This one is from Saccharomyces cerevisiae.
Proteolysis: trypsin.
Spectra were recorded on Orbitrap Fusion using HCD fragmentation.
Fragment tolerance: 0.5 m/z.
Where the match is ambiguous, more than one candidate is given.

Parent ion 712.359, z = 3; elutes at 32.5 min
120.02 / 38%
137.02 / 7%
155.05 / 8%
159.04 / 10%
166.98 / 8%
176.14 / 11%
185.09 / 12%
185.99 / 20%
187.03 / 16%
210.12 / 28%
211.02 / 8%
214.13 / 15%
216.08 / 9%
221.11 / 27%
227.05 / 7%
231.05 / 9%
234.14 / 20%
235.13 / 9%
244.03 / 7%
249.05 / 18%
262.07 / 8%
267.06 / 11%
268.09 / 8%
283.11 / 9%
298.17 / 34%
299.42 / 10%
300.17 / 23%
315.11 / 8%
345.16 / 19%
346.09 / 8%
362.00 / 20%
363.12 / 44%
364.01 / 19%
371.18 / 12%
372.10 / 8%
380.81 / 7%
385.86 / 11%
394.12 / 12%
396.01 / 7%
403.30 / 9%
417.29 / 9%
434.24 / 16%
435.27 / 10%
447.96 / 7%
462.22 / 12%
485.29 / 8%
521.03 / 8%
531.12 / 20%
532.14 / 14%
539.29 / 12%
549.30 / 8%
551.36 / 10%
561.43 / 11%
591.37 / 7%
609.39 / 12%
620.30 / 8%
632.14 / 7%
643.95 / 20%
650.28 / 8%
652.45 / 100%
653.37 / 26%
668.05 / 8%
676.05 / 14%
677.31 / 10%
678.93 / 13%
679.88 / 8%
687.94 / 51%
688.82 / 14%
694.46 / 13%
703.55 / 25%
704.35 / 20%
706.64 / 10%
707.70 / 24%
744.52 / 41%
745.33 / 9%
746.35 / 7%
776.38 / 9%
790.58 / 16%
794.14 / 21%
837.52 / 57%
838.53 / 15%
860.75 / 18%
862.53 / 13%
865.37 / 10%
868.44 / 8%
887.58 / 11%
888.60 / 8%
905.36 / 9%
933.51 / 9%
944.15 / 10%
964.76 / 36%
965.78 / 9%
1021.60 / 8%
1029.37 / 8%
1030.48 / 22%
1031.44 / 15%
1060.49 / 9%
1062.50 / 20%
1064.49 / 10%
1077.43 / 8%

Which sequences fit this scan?
- FTNVSVIAPESQGQHEQQK[Label:13C(6)15N(2)] [99%]

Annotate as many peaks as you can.
y11 2+ 652.45, y15 2+ 837.52, y12 2+ 687.94, b3 363.12, y13 2+ 744.52, imm F 120.02, a2 221.11, y14 2+ 794.14, b3-H2O 345.16, b2 249.05, y7 862.53, b4 462.22, y9 2+ 539.29, precursor-H2O 3+ 706.64, y5 677.31, y17 2+ 944.15, y2 283.11, b5 549.30, y1 155.05, a6 620.30, y9 1077.43, y1-H2O 137.02

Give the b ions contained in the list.
b2, b3, b4 and b5.

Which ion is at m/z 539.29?
At m/z 539.29: y9 2+, corresponding to the last 9 residues (SQGQHEQQK), charge 2+.